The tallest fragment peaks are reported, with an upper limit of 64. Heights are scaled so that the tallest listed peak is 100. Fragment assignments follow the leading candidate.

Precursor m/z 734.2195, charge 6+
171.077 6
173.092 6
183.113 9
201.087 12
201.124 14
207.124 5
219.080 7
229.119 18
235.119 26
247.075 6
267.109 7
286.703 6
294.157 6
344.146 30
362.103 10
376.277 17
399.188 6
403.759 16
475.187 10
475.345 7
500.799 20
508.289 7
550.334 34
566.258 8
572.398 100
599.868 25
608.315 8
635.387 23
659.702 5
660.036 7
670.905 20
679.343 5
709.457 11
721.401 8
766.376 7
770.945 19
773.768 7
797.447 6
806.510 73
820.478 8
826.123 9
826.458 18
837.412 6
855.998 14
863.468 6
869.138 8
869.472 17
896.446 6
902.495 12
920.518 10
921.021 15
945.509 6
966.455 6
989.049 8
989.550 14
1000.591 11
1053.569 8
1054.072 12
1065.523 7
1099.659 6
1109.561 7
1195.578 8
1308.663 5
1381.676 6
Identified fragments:
  376.277 y(1)+
  475.345 y(2)+
  572.398 y(3)+
  286.703 y(3)++
  709.457 y(4)+
  806.510 y(5)+
  403.759 y(5)++
  1000.591 y(7)+
  500.799 y(7)++
  1099.659 y(8)+
  550.334 y(8)++
  599.868 y(9)++
  635.387 y(10)++
  670.905 y(11)++
  770.945 y(13)++
  820.478 y(14)++
  855.998 y(15)++
  920.518 y(16)++
  989.049 y(17)++
  659.702 y(17)+++
  1053.569 y(18)++
  826.123 y(22)+++
  869.138 y(23)+++
  229.119 b(2)+
  344.146 b(3)+
  475.187 b(4)+
  1195.578 b(11)+
  1308.663 b(12)+
  201.124 a(2)+
  173.092 TA internal
  201.087 AE internal
  207.124 HP-CO internal
  219.080 DM-CO internal
  235.119 HP internal
  247.075 DM internal
  267.109 EH internal
  294.157 VGH internal
  362.103 DDM internal
  660.036 y(17)+++ isotope
  826.458 y(22)+++ isotope
  869.472 y(23)+++ isotope
  921.021 y(16)++ isotope
  989.550 y(17)++ isotope
  1054.072 y(18)++ isotope
Best candidate: IDDMLNVSGHLLSTAEVESALVEHEAVAEAAVVGHPHPVK[TMT6plex] (99%)
Molecular formula: C190[13C]4H312N51[15N]O62S | Monoisotopic mass: 4399.2685 Da | Precursor error: +1.1 ppm | Share of listed intensity explained: 84% | Observed mass: 4399.273 Da | Order not fixed by the main ion series: I1-D2, L5-L11, S13-V17, S19-V22, A28-E29, G34-H35

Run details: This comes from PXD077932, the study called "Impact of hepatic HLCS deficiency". The sample originates from Mus musculus. Recorded for this sample: run type: fraction series; material: liver; genotype: Hlcs floxed; time: 24 h fasted; tmt mix: eGFP-injected control and iCre-injected Hlcs liver knockout; fraction: 14. The protein sample was treated with trypsin for digestion. Mass spectrometer: Orbitrap Fusion Lumos. Fragmentation method: HCD.